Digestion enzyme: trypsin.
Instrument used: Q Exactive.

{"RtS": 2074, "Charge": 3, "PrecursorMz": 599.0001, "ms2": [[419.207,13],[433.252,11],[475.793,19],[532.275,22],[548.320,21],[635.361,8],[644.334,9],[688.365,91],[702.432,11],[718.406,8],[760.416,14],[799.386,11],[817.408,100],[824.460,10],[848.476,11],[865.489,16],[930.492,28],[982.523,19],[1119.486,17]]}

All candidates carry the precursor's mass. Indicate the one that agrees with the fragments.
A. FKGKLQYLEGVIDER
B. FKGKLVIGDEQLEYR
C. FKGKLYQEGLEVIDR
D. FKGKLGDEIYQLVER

A, FKGKLQYLEGVIDER.

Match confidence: 99%
What each peak is: 532.275 (y4); 688.365 (y6); 817.408 (y7); 930.492 (y8); 760.416 (y13^2+); 824.460 (y14^2+); 702.432 (b6); 865.489 (b7); 433.252 (b7^2+); 848.476 (b7-NH3)